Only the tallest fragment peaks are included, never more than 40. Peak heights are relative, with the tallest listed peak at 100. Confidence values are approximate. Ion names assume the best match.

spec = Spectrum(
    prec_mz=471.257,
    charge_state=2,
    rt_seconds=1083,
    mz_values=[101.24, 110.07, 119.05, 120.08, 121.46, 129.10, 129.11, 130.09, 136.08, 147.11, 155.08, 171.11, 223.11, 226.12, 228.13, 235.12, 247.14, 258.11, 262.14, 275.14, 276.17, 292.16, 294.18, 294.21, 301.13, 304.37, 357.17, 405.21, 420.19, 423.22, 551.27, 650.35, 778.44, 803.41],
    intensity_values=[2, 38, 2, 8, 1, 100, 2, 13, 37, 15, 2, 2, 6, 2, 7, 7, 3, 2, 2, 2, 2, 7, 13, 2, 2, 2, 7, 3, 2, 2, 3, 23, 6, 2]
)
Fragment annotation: 147.11 = y(1) +K, 294.18 = y(2) +F, 423.22 = y(3) +E, 551.27 = y(4) +Q, 650.35 = y(5) +V, 778.44 = y(6) +K, 292.16 = b(2) +YK, 129.10 = y(1)-18, 130.09 = y(1)-17, 276.17 = y(2)-18, 405.21 = y(3)-18, 275.14 = b(2)-17, 228.13 = internal VQ, 258.11 = internal QE, 357.17 = internal VQE, 120.08 = immonium F, 136.08 = immonium Y
Best candidate: YKVQEFK (very strong)
Calculated mass: 940.5018 Da | Matched intensity: 76% | Measured neutral mass: 940.499 Da

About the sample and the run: The sample was sourced from Prorocentrum donghaiense. Experimental condition: material: cells (field phytoplankton); setting: coastal sea, dinoflagellate bloom area; extract: tryptic peptides, high-pH reversed-phase fraction. The protease used was trypsin. Run on Q Exactive HF, fragmented with HCD.